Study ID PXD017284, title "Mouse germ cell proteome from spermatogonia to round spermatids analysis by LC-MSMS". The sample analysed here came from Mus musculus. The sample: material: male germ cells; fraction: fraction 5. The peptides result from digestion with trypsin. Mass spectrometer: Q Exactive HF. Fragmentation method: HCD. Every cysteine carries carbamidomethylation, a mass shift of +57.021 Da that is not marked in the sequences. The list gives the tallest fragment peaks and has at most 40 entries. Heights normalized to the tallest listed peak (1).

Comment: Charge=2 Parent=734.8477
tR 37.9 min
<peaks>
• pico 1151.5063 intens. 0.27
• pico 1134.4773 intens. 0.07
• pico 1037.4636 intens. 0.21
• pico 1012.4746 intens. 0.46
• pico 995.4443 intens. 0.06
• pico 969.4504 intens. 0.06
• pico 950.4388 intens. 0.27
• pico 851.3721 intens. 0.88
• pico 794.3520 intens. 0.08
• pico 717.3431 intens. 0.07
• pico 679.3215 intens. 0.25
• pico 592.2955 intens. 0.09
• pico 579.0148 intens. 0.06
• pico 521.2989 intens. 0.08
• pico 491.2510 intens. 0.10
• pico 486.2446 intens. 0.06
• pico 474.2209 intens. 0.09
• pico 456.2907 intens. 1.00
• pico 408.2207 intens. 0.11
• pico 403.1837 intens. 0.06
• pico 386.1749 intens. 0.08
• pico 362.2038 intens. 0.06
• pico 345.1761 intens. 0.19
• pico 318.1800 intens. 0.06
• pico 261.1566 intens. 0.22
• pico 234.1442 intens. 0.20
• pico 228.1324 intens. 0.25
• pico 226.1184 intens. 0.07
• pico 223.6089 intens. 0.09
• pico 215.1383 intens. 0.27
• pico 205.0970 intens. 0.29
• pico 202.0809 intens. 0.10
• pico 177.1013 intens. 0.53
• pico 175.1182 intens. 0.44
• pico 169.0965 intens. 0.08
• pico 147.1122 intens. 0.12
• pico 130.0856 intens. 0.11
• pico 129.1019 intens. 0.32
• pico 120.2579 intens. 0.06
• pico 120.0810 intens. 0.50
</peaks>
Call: GFINSVGDSTQESK, 99%
Calculated monoisotopic mass: 1467.6842 Da
Error: -2.2 ppm
Share of listed intensity explained: 62%
Cleavages seen: 11 of 13
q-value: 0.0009
Protein match: BRO1 domain-containing protein BROX (Brox, Q8K2Q7)
Residues: 70-83
Protein's organism: Mus musculus
Precursor neutral mass: 1467.681 Da
Specificity: one end was not made by the enzyme
Order not shown by the fragments: G1-F2, Q11-E12
Matched peaks: 120.0810: imm(F), 129.1019: y1-H2O, 130.0856: y1-NH3, 147.1122: y1, 177.1013: a2, 202.0809: internal NS, 205.0970: b2, 228.1324: internal IN, 234.1442: y2, 261.1566: internal FI, 318.1800: b3, 345.1761: y3-H2O, 474.2209: y4-NH3, 491.2510: y4, 592.2955: y5, 679.3215: y6, 794.3520: y7, 851.3721: y8, 950.4388: y9, 1037.4636: y10, 1134.4773: y11-NH3, 1151.5063: y11